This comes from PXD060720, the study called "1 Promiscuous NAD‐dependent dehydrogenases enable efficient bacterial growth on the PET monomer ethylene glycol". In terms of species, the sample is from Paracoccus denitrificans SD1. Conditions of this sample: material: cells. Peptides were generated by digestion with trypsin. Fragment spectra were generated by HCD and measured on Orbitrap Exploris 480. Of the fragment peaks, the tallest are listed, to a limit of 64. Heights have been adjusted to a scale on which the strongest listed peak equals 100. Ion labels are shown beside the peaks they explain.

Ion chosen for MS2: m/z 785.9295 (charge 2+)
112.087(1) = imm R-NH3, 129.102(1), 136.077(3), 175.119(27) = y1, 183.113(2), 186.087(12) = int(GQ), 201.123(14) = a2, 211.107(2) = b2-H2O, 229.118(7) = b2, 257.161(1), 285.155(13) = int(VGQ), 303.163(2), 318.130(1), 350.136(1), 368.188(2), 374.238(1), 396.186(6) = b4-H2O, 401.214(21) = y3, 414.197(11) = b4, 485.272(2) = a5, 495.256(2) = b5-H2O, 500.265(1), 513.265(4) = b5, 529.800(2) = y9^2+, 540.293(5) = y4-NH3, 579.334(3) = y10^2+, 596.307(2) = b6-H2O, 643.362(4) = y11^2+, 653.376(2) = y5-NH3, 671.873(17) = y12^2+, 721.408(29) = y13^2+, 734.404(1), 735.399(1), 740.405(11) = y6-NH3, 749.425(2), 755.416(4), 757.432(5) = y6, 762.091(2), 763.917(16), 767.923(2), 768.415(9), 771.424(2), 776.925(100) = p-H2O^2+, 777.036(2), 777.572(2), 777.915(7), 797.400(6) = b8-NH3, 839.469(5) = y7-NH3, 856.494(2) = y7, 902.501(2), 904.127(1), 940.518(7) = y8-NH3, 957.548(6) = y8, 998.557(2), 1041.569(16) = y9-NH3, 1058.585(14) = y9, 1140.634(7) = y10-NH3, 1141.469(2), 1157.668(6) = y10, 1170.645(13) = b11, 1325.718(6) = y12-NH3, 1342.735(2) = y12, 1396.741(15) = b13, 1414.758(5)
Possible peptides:
* EVGQVTTVSIRPER 0.99
Mods: none; Mass error: -1.9 ppm; Explained intensity: 84%; Bonds covered: 10 of 13; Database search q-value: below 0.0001; Protein match: Spermidine/putrescine import ATP-binding protein PotA (potA, A1B7N6); Protein positions: 290-303; Taxon: Paracoccus denitrificans; Stretches of unproven order: S9-R11, P12-E13